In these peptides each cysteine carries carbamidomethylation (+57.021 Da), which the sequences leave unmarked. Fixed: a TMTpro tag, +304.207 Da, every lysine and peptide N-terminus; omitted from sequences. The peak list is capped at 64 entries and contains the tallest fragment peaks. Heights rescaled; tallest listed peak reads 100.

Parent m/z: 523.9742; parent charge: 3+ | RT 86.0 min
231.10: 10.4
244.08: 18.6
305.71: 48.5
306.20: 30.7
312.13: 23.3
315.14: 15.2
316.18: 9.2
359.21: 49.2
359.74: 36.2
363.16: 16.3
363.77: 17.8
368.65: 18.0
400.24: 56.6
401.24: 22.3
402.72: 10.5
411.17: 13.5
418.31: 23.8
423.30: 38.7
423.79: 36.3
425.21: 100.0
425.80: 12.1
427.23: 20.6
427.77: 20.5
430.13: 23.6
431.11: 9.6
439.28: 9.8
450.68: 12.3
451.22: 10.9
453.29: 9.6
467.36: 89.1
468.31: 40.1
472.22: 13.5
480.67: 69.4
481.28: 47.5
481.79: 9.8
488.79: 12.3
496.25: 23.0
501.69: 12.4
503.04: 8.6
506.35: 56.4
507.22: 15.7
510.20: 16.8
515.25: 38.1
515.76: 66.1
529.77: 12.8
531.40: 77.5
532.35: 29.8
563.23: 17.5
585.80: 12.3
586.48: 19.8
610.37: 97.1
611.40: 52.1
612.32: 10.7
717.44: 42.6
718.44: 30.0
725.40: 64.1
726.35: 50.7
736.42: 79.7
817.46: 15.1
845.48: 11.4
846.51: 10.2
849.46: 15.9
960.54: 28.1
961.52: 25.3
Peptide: LLWQDPLPQR
Reliability: 0.99
Modified residues: only the fixed ones
Chemical formula: C67[13C]7H117N17[15N]2O18
Precursor error: +0.5 ppm
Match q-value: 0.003
From protein: Catalase-peroxidase (katG, A0A291Q0V3)
Location: 437-446
Protein's organism: Streptomyces formicae
Precursor neutral mass: 1568.901 Da
Cleavage: one end was not made by the enzyme
Ions assigned:
* 400.24 = y3
* 610.37 = y5
* 305.71 = y5^2
* 725.40 = y6
* 363.16 = y6^2
* 427.23 = y7^2
* 418.31 = b1
* 531.40 = b2
* 717.44 = b3
* 845.48 = b4
* 960.54 = b5
* 480.67 = b5^2
* 529.77 = b6^2
* 585.80 = b7^2
* 496.25 = y4-17
* 532.35 = b2 isotope

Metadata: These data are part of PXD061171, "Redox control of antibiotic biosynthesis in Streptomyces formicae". This sample is of Streptomyces formicae origin. Experimental condition: material: whole-cell biomass; medium: SFM agar; time: 5 days growth. Proteins were digested with trypsin. Which instrument and fragmentation? Orbitrap Eclipse and CID. The fragment scans are low resolution (about ±0.5 m/z).